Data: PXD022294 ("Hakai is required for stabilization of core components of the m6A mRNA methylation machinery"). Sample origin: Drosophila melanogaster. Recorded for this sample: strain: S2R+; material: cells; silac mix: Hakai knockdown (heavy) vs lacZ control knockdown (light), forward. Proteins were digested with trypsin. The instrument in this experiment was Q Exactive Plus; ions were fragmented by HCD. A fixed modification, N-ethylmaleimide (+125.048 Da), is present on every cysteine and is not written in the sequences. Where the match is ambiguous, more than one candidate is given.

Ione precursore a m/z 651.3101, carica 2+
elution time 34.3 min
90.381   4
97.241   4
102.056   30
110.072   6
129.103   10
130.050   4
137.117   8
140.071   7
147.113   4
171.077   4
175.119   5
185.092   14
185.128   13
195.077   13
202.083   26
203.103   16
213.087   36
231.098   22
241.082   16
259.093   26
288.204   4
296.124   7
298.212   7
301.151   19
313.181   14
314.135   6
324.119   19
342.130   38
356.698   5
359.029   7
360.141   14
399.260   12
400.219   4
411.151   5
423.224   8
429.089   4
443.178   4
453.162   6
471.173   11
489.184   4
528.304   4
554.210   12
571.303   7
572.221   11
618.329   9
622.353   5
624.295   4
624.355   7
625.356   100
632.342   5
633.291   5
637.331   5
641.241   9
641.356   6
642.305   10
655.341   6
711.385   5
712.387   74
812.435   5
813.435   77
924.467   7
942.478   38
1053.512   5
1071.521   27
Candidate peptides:
1) ETEETSPETLR[Label:13C(6)15N(4)] (near certain, 99%)
Precursor mass error: +2.6 ppm
Explained intensity: 71%
Taxon: Drosophila melanogaster
Peak identities: y1 (185.128) | y2 (298.212) | y3 (399.260) | y4 (528.304) | y5 (625.356) | y5++ (313.181) | y6 (712.387) | y6++ (356.698) | y7 (813.435) | y8 (942.478) | y9 (1071.521) | b2 (231.098) | b3 (360.141) | b4 (489.184) | y8-H2O (924.467) | y9-H2O (1053.512) | b2-H2O (213.087) | b3-H2O (342.130) | b4-H2O (471.173) | b5-H2O (572.221) | a1 (102.056) | a2 (203.103) | parent-H2O++ (642.305) | SP internal (185.092) | EE-H2O internal (241.082) | EE internal (259.093) | SPE-H2O internal (296.124) | SPE internal (314.135)